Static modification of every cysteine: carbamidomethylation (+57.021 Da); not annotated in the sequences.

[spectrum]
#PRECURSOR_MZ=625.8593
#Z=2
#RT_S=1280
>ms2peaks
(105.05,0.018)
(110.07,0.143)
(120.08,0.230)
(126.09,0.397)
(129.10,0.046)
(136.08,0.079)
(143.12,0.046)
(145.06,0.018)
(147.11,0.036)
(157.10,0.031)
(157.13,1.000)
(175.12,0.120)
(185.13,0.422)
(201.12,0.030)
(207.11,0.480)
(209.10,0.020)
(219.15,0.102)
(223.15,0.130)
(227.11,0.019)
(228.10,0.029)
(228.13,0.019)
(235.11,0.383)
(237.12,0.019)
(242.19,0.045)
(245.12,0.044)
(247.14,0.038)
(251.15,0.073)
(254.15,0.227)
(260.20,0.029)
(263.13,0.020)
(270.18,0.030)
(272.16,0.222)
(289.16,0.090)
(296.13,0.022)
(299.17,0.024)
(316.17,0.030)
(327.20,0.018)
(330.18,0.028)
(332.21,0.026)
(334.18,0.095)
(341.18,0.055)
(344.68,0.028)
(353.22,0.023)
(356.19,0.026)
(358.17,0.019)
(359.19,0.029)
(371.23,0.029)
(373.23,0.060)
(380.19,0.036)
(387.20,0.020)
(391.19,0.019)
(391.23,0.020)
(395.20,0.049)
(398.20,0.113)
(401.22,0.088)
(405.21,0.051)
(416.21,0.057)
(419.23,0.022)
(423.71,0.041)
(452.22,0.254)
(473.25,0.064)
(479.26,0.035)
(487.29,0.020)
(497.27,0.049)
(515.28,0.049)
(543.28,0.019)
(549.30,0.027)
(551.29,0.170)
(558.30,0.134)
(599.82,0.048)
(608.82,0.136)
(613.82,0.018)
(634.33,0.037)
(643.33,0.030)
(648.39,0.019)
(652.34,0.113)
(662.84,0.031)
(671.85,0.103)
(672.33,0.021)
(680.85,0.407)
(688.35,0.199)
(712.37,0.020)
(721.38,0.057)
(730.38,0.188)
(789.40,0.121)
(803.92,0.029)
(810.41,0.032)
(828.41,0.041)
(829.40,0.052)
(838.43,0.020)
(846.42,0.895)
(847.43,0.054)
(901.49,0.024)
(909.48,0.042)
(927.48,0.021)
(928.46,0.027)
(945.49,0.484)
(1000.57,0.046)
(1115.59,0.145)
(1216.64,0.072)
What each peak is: 147.11 = y1 +K; 260.20 = y2 +I; 901.49 = y8; 1000.57 = y9 +V; 251.15 = b2 +HI; 549.30 = b5 +VAQ; 648.39 = b6 +V; 129.10 = y1-H2O; 242.19 = y2-H2O; 332.21 = b3-H2O; 223.15 = a2; 110.07 = imm(H)
Candidate: HIVAQVIDDIK
Certainty: probable, 90%
Modified residues: none; Formula: C56H95N15O17; Monoisotopic mass: 1249.7030 Da; Bond coverage: 6 of 10; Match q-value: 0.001; Observed mass: 1249.704 Da; Order taken from the database: H1-I2, A4-Q5, I7-D9

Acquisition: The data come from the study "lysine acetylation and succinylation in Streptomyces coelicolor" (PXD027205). Species of origin: Streptomyces coelicolor. Experimental condition: strain: M145; material: mycelium cells; medium: TSB with 50 mM glucose; time: log phase, 2 days. The proteins underwent trypsin digestion. Acquired on Q Exactive HF-X with HCD.